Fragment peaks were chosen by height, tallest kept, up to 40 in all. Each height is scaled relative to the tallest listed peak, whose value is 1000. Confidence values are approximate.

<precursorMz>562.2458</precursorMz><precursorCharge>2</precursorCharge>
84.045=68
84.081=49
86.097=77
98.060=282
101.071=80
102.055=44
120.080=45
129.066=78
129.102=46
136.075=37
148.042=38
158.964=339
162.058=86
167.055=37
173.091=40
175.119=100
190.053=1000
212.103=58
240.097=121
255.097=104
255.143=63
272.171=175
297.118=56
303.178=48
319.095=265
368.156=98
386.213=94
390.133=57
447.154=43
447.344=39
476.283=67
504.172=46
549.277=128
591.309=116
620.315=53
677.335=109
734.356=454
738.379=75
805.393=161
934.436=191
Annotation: 175.12 -> y1 +R, 272.17 -> y2 +P, 386.21 -> y3 +N, 549.28 -> y4 +Y, 620.32 -> y5 +A, 677.34 -> y6 +G, 734.36 -> y7 +G, 805.39 -> y8 +A, 934.44 -> y9 +E, 190.05 -> b1 +[+42.0106]-M[+15.9949], 319.10 -> b2 +E, 390.13 -> b3 +A, 447.15 -> b4 +G, 504.17 -> b5 +G, 255.14 -> y2-NH3, 255.10 -> b2-CH4SO, 162.06 -> a1, 101.07 -> internal AG-CO, 129.07 -> internal AG, 212.10 -> internal NP, 84.05 -> immonium E-H2O, 102.06 -> immonium E, 136.08 -> immonium Y
Best candidate: [+42.0106]-M[+15.9949]EAGGAYNPR
Estimated confidence: 0.99
Formula: C46H70N14O17S
Theoretical neutral mass: 1122.4764 Da
Matched intensity: 69%
Bond coverage: 9 of 9
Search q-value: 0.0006

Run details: Sample: Arabidopsis thaliana. The study asks how GSK3 (ASKβ/AtSK31)-mediated phosphorylation of the chromatin protein DEK3 at T313 changes nuclear DEK3 protein complexes in Arabidopsis. GFP immunoprecipitations from cross-linked nuclear extracts of seedlings expressing wild-type DEK3-GFP, phospho-null T313A or phospho-mimic T313D DEK3-GFP were compared with untagged Col-0 controls, in three batches. Conditions of this sample: material: seedling nuclei; time: 10 days old; genotype: DEK3 T313D-GFP (phospho-mimic); treatment: GFP immunoprecipitation; extract: anti-GFP pull-down of cross-linked nuclear extract. The proteins had been digested by trypsin. Setup: Q Exactive, HCD.